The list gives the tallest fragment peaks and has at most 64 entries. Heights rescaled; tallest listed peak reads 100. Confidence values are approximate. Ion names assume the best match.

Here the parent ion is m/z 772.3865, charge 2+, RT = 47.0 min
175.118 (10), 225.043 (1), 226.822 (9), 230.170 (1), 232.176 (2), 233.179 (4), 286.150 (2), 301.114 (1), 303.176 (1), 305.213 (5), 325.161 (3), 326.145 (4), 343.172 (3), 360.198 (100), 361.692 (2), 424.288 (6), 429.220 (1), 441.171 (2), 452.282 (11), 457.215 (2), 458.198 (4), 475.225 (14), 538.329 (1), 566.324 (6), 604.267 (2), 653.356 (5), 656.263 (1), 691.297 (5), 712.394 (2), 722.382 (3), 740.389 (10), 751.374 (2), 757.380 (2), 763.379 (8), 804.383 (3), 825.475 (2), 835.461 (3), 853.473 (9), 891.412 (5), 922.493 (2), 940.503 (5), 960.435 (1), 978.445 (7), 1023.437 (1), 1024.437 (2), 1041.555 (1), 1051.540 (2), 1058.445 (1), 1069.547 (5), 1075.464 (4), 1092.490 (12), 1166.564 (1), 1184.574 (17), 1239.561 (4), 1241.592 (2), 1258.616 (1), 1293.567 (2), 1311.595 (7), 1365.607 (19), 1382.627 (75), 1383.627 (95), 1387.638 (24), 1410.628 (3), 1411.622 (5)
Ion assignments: 175.118 = y1 +R, 303.176 = y2 +Q, 360.198 = y3 +G, 475.225 = y4 +D, 604.267 = y5 +E, 691.297 = y6 +S, 804.383 = y7 +L, 891.412 = y8 +S, 978.445 = y9 +S, 1092.490 = y10 +N, 452.282 = b1 +(+304.21)-F, 566.324 = b2 +N, 653.356 = b3 +S, 740.389 = b4 +S, 853.473 = b5 +L, 940.503 = b6 +S, 1069.547 = b7 +E, 1184.574 = b8 +D, 1241.592 = b9 +G, 286.150 = y2-NH3, 343.172 = y3-NH3, 457.215 = y4-H2O, 458.198 = y4-NH3, 960.435 = y9-H2O, 1075.464 = y10-NH3, 722.382 = b4-H2O, 835.461 = b5-H2O, 922.493 = b6-H2O, 1051.540 = b7-H2O, 1166.564 = b8-H2O, 424.288 = a1, 538.329 = a2, 712.394 = a4, 825.475 = a5, 1041.555 = a7, 763.379 = parent-H2O++, 301.114 = internal DGQ, 305.213 = whole tag
Shortlist:
#1 (+304.21)-FNSSLSEDGQR | 99%
PTMs: a TMTpro tag on the N-terminus
Bond coverage: 10 of 10
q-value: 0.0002
Observed mass: 1542.758 Da
Residues the ladder does not order: none

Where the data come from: Digestion: trypsin. Note that the instrument was Orbitrap Fusion Lumos.